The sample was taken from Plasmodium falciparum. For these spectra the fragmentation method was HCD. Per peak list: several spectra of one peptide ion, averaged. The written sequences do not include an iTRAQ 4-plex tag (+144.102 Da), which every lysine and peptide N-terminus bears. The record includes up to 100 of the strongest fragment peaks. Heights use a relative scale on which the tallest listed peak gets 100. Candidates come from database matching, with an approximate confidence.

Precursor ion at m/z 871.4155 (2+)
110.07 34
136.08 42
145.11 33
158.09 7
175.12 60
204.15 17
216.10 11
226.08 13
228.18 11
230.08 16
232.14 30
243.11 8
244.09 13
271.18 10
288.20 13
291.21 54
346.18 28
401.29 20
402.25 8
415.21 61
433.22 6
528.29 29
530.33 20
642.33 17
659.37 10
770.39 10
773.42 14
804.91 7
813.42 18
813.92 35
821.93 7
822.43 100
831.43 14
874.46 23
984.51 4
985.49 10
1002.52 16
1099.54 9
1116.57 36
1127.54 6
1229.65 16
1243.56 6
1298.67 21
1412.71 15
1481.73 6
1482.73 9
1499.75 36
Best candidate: SNS(+79.97)LNQTNEEIIR
Certainty: 0.99
Chemical formula: C65[13C]3H117N21[15N]O29P
Calculated monoisotopic mass: 1740.8165 Da
Explained intensity: 68%
Backbone bonds with an ion: 12 of 12
Residues whose order the peaks leave open: none
Peak assignments: 175.12 = y1 | 288.20 = y2 | 401.29 = y3 | 530.33 = y4 | 659.37 = y5 | 773.42 = y6 | 874.46 = y7 | 1002.52 = y8 | 1116.57 = y9 | 1229.65 = y10 | 232.14 = b1 | 346.18 = b2 | 158.09 = y1-NH3 | 271.18 = y2-NH3 | 984.51 = y8-H2O | 1099.54 = y9-NH3 | 1298.67 = y11-H3PO4 | 1412.71 = y12-H3PO4 | 415.21 = b3-H3PO4 | 528.29 = b4-H3PO4 | 642.33 = b5-H3PO4 | 770.39 = b6-H3PO4 | 1243.56 = b10-H3PO4 | 204.15 = a1 | 822.43 = parent-H3PO4^2 | 216.10 = internal TN | 226.08 = internal NE-H2O | 243.11 = internal NQ | 244.09 = internal NE | 145.11 = whole tag